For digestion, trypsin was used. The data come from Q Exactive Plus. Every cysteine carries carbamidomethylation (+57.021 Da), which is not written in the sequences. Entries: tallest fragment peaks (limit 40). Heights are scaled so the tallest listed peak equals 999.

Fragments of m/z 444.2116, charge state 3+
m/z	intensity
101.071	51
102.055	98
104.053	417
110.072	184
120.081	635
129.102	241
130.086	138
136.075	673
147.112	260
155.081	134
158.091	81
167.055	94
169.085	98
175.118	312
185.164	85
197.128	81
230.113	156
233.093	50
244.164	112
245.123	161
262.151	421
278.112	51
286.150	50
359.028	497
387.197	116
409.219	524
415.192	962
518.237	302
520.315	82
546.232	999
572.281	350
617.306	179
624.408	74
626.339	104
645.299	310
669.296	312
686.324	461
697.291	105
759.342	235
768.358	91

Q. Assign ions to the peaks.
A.
y_1 +R	175.118
y_2 +S	262.151
y_3 +F	409.219
y_4 +Y	572.281
y_5 +N	686.324
b_2 +RE	286.150
b_3 +E	415.192
b_4 +M	546.232
b_5 +V	645.299
b_6 +N	759.342
y_1-NH3	158.091
y_2-NH3	245.123
y_5-NH3	669.296
y_6-NH3	768.358
a_3	387.197
a_4	518.237
a_5	617.306
int(NY)	278.112
immonium E	102.055
immonium M	104.053
immonium F	120.081
immonium Y	136.075

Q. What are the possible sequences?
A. REEMVNYFSR
Probability correct: 99%

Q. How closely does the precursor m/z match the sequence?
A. The deviation from the calculated m/z of 444.2118 is -0.4 ppm.